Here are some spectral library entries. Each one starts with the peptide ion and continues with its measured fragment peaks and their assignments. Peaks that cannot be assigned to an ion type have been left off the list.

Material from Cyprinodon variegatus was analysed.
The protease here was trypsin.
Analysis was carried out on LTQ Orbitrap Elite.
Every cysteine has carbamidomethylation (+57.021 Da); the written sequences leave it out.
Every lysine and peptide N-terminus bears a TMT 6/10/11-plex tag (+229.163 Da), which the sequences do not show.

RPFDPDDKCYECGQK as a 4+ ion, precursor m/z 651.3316
mz=101.070, int=10.0, ion=immonium Q
mz=102.055, int=5.2, ion=immonium E
mz=133.043, int=3.5, ion=immonium C(cam)
mz=136.076, int=6.8, ion=immonium Y
mz=193.640, int=3.3, ion=b1^2
mz=230.170, int=57.4, ion=whole tag
mz=315.700, int=3.5, ion=b3^2
mz=376.276, int=28.7, ion=y1
mz=386.272, int=7.5, ion=b1
mz=466.297, int=2.7, ion=b2-NH3
mz=487.307, int=4.1, ion=y2-NH3
mz=504.334, int=6.7, ion=y2
mz=530.607, int=3.1, ion=b9^3
mz=561.356, int=10.1, ion=y3
mz=602.397, int=9.5, ion=a3
mz=613.366, int=4.1, ion=b3-NH3
mz=627.976, int=2.7, ion=b11^3
mz=685.371, int=2.9, ion=PDDK internal
mz=721.387, int=11.3, ion=y4
mz=728.393, int=11.9, ion=b4-NH3
mz=745.420, int=100.0, ion=b4
mz=850.429, int=9.2, ion=y5
mz=957.496, int=6.3, ion=b6
mz=1013.485, int=4.0, ion=y6
mz=1072.525, int=17.3, ion=b7
mz=1412.752, int=5.6, ion=b8-NH3
Match confidence: confident, 99%

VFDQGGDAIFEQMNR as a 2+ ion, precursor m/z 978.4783
mz=120.081, int=25.7, ion=immonium F
mz=175.119, int=31.0, ion=y1
mz=230.170, int=100.0, ion=whole tag
mz=272.136, int=18.1, ion=y2-NH3
mz=301.244, int=44.4, ion=a1
mz=329.239, int=31.5, ion=b1
mz=548.263, int=17.7, ion=y4
mz=591.334, int=51.3, ion=b3
mz=948.459, int=46.4, ion=b7
mz=1008.490, int=32.1, ion=y8
mz=1019.496, int=38.1, ion=b8
mz=1237.564, int=22.5, ion=y11
mz=1279.652, int=15.7, ion=b10
mz=1480.652, int=13.9, ion=y13
Match confidence: confident, 99%

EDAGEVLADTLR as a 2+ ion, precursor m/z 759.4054
mz=158.092, int=14.0, ion=y1-NH3
mz=175.119, int=76.0, ion=y1
mz=230.170, int=33.2, ion=whole tag
mz=271.176, int=7.9, ion=y2-NH3
mz=288.202, int=9.1, ion=y2
mz=331.217, int=16.3, ion=a1
mz=359.213, int=18.2, ion=b1
mz=373.134, int=12.1, ion=DAGE internal
mz=389.251, int=85.5, ion=y3
mz=474.240, int=42.5, ion=b2
mz=517.282, int=6.8, ion=a3
mz=602.296, int=23.4, ion=b4
mz=731.339, int=100.0, ion=b5
mz=787.467, int=12.7, ion=y7
mz=802.411, int=8.9, ion=a6
mz=830.405, int=60.6, ion=b6
mz=943.490, int=11.5, ion=b7
mz=1044.570, int=48.6, ion=y10
mz=1129.544, int=18.5, ion=b9
mz=1159.581, int=26.7, ion=y11
mz=1517.802, int=81.8, ion=parent
Match confidence: confident, 99%

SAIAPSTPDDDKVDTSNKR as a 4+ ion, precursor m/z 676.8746
mz=175.119, int=13.0, ion=y1
mz=230.170, int=68.5, ion=whole tag
mz=289.207, int=5.7, ion=a1
mz=317.203, int=19.9, ion=b1
mz=360.245, int=12.2, ion=a2
mz=388.239, int=59.6, ion=b2
mz=473.329, int=16.8, ion=a3
mz=501.323, int=80.5, ion=b3
mz=544.366, int=4.3, ion=a4
mz=572.360, int=100.0, ion=b4
mz=629.395, int=3.5, ion=y3-NH3
mz=694.916, int=2.8, ion=y8-NH3^2
mz=735.387, int=3.3, ion=y16^3
mz=738.433, int=8.1, ion=b6-H2O
mz=756.445, int=15.8, ion=b6
mz=800.396, int=3.2, ion=PDDDK internal
mz=817.473, int=5.1, ion=y5-NH3
mz=834.497, int=78.3, ion=y5
mz=857.494, int=5.6, ion=b7
mz=867.458, int=2.9, ion=y11-NH3^2
mz=924.499, int=9.0, ion=y12^2
mz=932.496, int=4.1, ion=y6-NH3
mz=949.522, int=6.0, ion=y6
mz=1058.052, int=2.9, ion=y15-H2O^2
mz=1299.621, int=8.6, ion=b11
mz=1405.854, int=24.8, ion=y8
mz=1520.880, int=16.8, ion=y9
mz=1617.884, int=3.7, ion=y10-H2O
mz=1635.904, int=27.8, ion=y10
mz=1750.921, int=6.9, ion=y11
mz=1830.960, int=17.3, ion=y12-NH3
mz=1847.991, int=59.0, ion=y12
mz=2036.062, int=11.5, ion=y14
mz=2133.112, int=33.0, ion=y15
mz=2204.145, int=6.8, ion=y16
Match confidence: confident, 99%